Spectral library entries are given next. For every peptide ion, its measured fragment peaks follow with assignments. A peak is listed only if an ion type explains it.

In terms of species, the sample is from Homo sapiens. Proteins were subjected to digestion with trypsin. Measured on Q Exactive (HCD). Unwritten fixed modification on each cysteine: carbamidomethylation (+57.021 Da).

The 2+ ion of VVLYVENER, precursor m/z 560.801
84.044|5 <immonium E-18>
86.096|54 <immonium L/I>
102.054|6 <immonium E>
136.075|20 <immonium Y>
171.148|100 <a2>
175.118|13 <y1>
185.164|5 <VL-28 internal>
199.143|75 <b2>
213.158|4 <VL internal>
249.158|23 <LY-28 internal>
277.152|10 <LY internal>
312.225|13 <b3>
376.221|3 <VLY internal>
401.176|3 <y3-17>
405.191|3 <y6^2>
418.202|11 <y3>
547.243|21 <y4>
646.311|52 <y5>
792.344|2 <y6-17>
809.373|57 <y6>
922.457|77 <y7>
1021.526|6 <y8>
Chance of being right: 99%

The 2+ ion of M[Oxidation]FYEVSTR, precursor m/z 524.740
74.060|58 <immonium T>
84.044|8 <immonium E-18>
102.055|7 <immonium E>
112.087|4 <immonium R-17>
120.080|35 <immonium F>
136.075|46 <immonium Y>
158.094|11 <y1-17>
175.118|32 <y1>
231.111|11 <b2-64>
267.114|98 <a2>
276.166|5 <y2>
293.110|9 <YE internal>
295.109|26 <b2>
346.170|8 <y3-17>
363.196|37 <y3>
394.174|11 <b3-64>
458.172|15 <b3>
462.264|52 <y4>
492.740|25 <precursor-64^2>
573.295|12 <y5-18>
591.306|67 <y5>
754.368|100 <y6>
901.435|16 <y7>
Chance of being right: 99%

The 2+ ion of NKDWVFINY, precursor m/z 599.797
84.081|12 <immonium K-17>
86.096|100 <immonium L/I>
87.055|9 <a1>
120.080|44 <immonium F>
136.075|42 <immonium Y>
159.091|6 <immonium W>
182.080|21 <y1>
226.117|5 <b2-17>
228.133|8 <IN internal>
233.163|11 <FI-28 internal>
243.145|7 <b2>
247.144|3 <VF internal>
261.158|6 <FI internal>
278.111|3 <y2-18>
279.096|20 <y2-17>
296.122|19 <y2>
302.111|7 <DW internal>
340.158|3 <b3-18>
358.170|8 <b3>
375.200|3 <FIN internal>
401.180|8 <DWV internal>
544.244|3 <b4>
548.243|3 <DWVF internal>
615.323|3 <a5>
643.316|12 <b5>
762.388|3 <a6>
790.385|10 <b6>
903.468|3 <b7>
Chance of being right: 99%

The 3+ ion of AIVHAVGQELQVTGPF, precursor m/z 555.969
120.080|100 <immonium F>
157.133|24 <a2>
185.127|17 <b2>
263.137|96 <y2>
308.169|9 <VHA internal>
320.159|21 <y3>
421.254|12 <b4>
453.242|21 <b9^2>
492.290|22 <b5>
591.362|23 <b6>
648.380|11 <b7>
776.443|22 <b8>
905.478|47 <b9>
1018.562|13 <b10>
Chance of being right: 99%